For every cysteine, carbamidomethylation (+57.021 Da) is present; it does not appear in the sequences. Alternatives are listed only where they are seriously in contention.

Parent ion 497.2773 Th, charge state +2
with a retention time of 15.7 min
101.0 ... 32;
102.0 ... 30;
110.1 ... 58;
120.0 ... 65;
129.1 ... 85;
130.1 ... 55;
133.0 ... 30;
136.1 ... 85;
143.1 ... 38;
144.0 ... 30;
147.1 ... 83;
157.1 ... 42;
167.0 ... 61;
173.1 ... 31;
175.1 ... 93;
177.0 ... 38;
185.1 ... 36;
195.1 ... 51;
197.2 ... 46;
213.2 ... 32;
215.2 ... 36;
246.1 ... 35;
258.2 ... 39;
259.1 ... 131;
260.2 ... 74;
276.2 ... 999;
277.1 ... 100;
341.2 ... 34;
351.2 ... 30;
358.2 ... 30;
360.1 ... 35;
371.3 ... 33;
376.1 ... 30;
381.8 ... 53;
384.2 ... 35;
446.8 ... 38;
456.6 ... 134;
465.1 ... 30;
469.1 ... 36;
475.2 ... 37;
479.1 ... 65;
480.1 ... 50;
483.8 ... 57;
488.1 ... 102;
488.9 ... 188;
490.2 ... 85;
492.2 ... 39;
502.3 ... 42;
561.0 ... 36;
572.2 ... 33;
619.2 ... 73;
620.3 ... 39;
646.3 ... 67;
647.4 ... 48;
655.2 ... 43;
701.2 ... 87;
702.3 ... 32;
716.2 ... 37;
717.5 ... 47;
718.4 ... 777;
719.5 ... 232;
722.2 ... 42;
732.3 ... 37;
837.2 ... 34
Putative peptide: KFSRAQEK
Assignment confidence: 60%
Next best: RQSM[+15.9949]TVKK [10%]; something unlisted [30%]
The fragments do not clearly separate these candidates.
Measured neutral mass: 992.540 Da
Annotated peaks (first sequence):
ion	m/z
y2 or b2	276.2
y6	718.4
y6 M+1	719.5
b2-NH3 or y2-NH3	259.1
prec-H2O++	488.1
y1-H2O	129.1
y1	147.1
imm F	120.0
b4-NH3	502.3
y4	475.2
b5-H2O	572.2

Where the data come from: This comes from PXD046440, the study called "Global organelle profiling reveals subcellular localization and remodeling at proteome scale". Organisms in this study: Homo sapiens and Human coronavirus OC43. Recorded for this sample: strain: HEK293; material: cells. Cleavage enzyme: trypsin. Setup: Orbitrap Fusion Lumos, HCD. Expect fragment mass errors of up to 0.5 m/z.